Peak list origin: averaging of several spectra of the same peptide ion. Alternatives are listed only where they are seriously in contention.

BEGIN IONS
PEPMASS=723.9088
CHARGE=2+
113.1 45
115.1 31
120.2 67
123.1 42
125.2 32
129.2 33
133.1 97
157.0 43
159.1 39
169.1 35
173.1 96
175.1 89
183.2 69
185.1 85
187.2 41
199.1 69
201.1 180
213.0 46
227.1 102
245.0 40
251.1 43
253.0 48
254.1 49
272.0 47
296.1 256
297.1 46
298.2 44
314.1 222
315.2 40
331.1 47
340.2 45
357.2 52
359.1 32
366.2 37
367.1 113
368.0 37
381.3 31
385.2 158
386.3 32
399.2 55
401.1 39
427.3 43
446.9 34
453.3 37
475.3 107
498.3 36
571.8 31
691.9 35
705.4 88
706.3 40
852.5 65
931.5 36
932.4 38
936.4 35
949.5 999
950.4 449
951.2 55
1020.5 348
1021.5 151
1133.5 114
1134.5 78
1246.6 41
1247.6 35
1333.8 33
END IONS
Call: ISLLAPFSSLGWR
Reliability: 0.99
Other contenders: nothing close
Theoretical neutral mass: 1445.8031 Da
Matched intensity: 67%
Backbone bonds with an ion: 8 of 12
Fragment annotation:
- y8, 949.5
- y8 M+1, 950.4
- y9, 1020.5
- b3-H2O, 296.1
- b3, 314.1
- b2, 201.1
- y9 M+1, 1021.5
- y10, 1133.5
- y8^2, 475.3
- a2, 173.1
- y1, 175.1
- y6, 705.4
- y10 M+1, 1134.5
- imm(F), 120.2
- y7, 852.5
- a4, 399.2
- y1-H2O, 157.0
- b4, 427.3
- y11, 1246.6
- y6 M+1, 706.3
- imm(W), 159.1
- y3-NH3, 401.1
- y8-NH3, 932.4
- b5, 498.3
- y8-H2O, 931.5
- y11 M+1, 1247.6
- y12, 1333.8

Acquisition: This sample is of Zea mays origin. The peptide ions were fragmented by HCD. Low-resolution MS/MS; allow 0.5 m/z on fragment masses.